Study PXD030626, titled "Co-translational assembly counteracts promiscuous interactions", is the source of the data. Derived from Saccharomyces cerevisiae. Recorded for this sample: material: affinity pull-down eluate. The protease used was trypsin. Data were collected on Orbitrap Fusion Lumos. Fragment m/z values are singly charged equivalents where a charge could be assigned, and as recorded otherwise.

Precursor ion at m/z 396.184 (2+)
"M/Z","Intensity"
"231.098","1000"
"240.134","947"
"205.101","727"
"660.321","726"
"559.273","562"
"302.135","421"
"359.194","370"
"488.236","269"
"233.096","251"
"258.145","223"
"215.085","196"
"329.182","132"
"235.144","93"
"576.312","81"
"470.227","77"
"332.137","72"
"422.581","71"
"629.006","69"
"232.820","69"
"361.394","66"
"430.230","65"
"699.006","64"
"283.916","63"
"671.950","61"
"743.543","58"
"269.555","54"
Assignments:
  205.101 a2
  215.085 b2-H2O
  231.098 y2
  233.096 b2
  240.134 int. EK-H2O
  258.145 int. EK
  302.135 int. TAE
  329.182 int. AEK
  359.194 y3
  430.230 int. TAEK
  470.227 y4-H2O
  488.236 y4
  559.273 y5
  660.321 y6
First choice: MTAEKPD
Reliability: confident, 99%
Modified residues: none | Matched intensity: 88% | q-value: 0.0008 | Protein match: Acetyl-CoA carboxylase (ACC1, Q00955) | Organism: Saccharomyces cerevisiae | Neutral mass: 790.353 Da | Peptide ends: one end was not made by the enzyme